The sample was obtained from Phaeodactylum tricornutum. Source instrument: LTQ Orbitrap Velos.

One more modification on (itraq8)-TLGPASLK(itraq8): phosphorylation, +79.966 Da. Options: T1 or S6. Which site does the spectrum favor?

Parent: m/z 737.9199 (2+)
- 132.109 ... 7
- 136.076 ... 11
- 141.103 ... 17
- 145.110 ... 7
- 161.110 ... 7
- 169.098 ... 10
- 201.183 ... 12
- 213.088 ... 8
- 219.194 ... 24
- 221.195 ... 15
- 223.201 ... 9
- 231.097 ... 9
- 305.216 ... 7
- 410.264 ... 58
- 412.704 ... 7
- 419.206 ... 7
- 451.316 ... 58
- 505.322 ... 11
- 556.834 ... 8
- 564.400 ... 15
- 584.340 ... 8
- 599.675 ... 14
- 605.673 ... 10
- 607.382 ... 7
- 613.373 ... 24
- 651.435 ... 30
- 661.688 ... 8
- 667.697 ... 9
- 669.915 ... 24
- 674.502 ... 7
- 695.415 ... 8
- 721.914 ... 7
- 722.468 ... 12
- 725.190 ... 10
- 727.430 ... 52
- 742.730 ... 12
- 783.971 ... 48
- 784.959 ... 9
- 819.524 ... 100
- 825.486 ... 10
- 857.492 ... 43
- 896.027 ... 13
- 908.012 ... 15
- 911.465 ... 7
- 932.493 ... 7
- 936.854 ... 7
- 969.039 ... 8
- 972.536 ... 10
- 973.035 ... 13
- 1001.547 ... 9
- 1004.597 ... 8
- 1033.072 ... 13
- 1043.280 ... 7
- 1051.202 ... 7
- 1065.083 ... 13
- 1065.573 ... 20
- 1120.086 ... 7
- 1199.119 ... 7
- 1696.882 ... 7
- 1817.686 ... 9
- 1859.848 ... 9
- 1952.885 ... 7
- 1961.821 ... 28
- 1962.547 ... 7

The ions y5²⁺ at 410.264, y3 at 651.435 and y5 at 819.524 fit T1 and not S6. Site = T1; peptide = (itraq8)-T(ph)LGPASLK(itraq8).

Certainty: very high, 99%
Annotated peaks:
- 305.22: tag ion
- 410.26: y5²⁺
- 451.32: y1
- 564.40: y2
- 651.44: y3
- 722.47: y4
- 819.52: y5